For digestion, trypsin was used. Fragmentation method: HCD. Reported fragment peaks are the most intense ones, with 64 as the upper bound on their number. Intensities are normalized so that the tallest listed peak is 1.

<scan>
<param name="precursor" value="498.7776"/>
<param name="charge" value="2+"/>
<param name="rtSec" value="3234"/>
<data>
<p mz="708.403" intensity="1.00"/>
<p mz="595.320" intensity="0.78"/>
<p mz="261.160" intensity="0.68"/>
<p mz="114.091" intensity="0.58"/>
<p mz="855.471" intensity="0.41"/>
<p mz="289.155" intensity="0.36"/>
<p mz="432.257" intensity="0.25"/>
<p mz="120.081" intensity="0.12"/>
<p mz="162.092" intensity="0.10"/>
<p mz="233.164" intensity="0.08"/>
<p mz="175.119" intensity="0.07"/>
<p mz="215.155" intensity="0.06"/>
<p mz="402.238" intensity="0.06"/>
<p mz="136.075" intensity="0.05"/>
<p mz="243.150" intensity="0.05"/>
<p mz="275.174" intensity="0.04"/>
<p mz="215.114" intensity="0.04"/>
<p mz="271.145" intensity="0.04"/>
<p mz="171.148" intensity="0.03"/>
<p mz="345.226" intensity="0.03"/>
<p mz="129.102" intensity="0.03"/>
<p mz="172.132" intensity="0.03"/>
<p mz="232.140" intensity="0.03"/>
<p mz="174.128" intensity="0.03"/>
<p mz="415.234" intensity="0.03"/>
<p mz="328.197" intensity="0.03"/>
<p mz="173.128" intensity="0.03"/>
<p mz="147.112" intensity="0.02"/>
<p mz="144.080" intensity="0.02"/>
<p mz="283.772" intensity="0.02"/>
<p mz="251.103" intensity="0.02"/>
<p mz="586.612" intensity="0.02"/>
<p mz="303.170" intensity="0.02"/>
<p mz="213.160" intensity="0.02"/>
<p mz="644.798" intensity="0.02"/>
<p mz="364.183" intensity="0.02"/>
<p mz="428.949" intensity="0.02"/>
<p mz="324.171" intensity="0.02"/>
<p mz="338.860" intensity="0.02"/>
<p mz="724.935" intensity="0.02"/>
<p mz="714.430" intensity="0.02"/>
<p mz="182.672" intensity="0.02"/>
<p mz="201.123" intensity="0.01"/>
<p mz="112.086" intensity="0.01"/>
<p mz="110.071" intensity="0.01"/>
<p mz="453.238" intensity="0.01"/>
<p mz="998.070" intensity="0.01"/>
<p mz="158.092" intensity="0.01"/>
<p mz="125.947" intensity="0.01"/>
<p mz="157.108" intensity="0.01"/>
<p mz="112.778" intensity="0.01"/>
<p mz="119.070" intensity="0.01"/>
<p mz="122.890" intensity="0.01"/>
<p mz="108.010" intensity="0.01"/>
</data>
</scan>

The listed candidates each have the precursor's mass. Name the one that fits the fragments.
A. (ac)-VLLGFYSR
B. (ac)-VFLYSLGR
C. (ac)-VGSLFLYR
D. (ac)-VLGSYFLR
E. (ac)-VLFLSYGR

B

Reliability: near certain
Peaks accounted for: 112.086 is immonium R-17, 114.091 is a1, 120.081 is immonium F, 136.075 is immonium Y, 157.108 is y1-18, 158.092 is y1-17, 173.128 is int(SL-28), 175.119 is y1, 201.123 is int(SL), 215.114 is y2-17, 232.140 is y2, 251.103 is int(YS), 261.160 is a2, 271.145 is b2-18, 289.155 is b2, 328.197 is y3-17, 345.226 is y3, 364.183 is int(LYS), 402.238 is b3, 415.234 is y4-17, 432.257 is y4, 595.320 is y5, 708.403 is y6, 855.471 is y7